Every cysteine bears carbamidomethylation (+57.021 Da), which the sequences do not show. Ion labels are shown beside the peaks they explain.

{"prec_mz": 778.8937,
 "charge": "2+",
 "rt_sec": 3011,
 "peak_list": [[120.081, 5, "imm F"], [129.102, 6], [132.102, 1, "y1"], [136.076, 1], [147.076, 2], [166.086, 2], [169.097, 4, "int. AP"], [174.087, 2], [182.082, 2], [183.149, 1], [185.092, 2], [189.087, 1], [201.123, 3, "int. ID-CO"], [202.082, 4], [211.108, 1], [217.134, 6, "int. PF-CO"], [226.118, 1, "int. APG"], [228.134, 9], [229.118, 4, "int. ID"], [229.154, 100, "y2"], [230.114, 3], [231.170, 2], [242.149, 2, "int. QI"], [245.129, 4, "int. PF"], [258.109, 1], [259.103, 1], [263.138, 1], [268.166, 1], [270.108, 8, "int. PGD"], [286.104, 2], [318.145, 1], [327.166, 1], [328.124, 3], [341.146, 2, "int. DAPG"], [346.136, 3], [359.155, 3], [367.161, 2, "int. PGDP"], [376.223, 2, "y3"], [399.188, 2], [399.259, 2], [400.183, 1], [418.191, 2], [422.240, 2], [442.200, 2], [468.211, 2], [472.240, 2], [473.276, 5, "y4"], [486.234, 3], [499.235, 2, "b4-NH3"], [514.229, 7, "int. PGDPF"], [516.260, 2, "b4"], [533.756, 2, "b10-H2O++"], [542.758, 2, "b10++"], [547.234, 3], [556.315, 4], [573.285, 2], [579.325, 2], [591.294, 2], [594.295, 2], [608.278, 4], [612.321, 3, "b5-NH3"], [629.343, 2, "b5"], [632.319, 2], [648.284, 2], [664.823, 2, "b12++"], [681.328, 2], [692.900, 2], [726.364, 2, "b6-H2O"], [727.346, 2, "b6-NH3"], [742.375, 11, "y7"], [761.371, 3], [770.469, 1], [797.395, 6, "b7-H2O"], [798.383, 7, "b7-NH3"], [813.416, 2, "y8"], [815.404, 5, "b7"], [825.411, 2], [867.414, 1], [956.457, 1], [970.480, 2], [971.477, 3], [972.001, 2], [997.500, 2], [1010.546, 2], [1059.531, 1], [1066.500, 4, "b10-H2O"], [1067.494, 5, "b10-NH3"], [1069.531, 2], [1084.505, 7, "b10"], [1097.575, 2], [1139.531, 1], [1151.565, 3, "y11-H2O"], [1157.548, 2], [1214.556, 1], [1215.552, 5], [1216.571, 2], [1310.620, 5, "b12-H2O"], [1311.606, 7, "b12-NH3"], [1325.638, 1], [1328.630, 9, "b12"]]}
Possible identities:
* QMKQIDAPGDPFPL (high)
Formula: C70H109N17O21S | Calculated monoisotopic mass: 1555.7705 Da | Precursor error: +1.5 ppm | Explained intensity: 64% | Backbone bonds with an ion: 8 of 13 | Protein's organism: Homo sapiens | Observed mass: 1555.773 Da

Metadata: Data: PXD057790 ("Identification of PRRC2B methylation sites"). The sample material stems from Homo sapiens. Recorded for this sample: strain: HEK 293T; extract: chymotrypsin digest. Proteins were digested with chymotrypsin. The fragmentation method was HCD, and the measurements were made on Q Exactive.